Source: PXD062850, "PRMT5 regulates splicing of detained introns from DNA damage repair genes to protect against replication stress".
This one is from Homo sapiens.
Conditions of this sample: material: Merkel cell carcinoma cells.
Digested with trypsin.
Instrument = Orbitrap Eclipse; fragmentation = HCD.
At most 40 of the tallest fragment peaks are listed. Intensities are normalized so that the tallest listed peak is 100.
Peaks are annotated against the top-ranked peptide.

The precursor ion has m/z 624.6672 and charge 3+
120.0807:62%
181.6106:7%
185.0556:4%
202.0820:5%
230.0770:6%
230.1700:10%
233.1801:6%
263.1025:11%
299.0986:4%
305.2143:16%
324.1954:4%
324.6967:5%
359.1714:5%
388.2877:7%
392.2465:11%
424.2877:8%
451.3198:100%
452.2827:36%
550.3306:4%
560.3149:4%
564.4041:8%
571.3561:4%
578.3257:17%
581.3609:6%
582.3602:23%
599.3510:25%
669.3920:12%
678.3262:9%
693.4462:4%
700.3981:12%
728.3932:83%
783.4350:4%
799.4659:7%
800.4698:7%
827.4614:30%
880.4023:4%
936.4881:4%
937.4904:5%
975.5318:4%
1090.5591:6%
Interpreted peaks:
  120.08 immonium F
  202.08 int NS
  230.08 int DN
  263.10 int FD
  305.21 tag ion
  424.29 a1
  451.32 y1
  452.28 b1
  571.36 a2
  582.36 y2
  599.35 b2
  669.39 y3
  700.40 a3
  728.39 b3
  783.44 y4
  799.47 a4
  827.46 b4
Leading candidate: (tmtpro)-FFEVFDNSMK(tmtpro) [0.99]
Elemental formula: C75[13C]14H132N14[15N]4O23S; Calculated mass: 1870.9785 Da; Precursor mass error: +0.7 ppm; Explained intensity: 75%; Cleavages seen: 8 of 9; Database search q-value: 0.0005; Taxon: Homo sapiens; Order not fixed by the main ion series: F5-D6